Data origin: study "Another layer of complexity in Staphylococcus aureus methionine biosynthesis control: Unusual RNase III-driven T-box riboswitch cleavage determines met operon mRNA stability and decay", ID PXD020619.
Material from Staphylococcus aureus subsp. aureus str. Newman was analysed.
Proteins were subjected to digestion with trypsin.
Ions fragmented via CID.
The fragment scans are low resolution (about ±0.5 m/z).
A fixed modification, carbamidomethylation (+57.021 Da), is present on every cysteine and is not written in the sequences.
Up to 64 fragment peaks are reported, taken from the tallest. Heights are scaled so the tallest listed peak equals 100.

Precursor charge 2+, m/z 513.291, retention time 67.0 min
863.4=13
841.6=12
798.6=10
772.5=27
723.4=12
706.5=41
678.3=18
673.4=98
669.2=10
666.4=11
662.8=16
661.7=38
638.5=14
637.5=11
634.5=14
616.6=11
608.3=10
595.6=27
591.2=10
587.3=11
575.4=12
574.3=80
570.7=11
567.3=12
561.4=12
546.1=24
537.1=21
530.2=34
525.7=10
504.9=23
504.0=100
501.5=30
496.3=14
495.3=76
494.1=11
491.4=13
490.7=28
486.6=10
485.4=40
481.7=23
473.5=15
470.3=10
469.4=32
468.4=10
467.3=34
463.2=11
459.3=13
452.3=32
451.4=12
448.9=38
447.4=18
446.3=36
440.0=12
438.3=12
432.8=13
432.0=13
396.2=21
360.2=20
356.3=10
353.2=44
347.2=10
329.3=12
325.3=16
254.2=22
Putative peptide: (+26)-GGLVVDVGQR
Match probability: 0.85
Runners-up: another sequence or form - 0.15
Modified residues: an acetaldehyde adduct on the N-terminus
Theoretical neutral mass: 1024.5665 Da
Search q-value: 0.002
Protein: Small ribosomal subunit protein bS1 (rpsA, Q99U14)
Protein positions: 121-130
Observed mass: 1024.567 Da
Residues the ladder does not order: G1-L3, Q9-R10
Fragment annotation:
360.2 y3
459.3 y4
574.3 y5
673.4 y6
772.5 y7
254.2 b3
353.2 b4
452.3 b5
567.3 b6
666.4 b7
723.4 b8
325.3 a4
504.0 parent-H2O^2
575.4 y5+i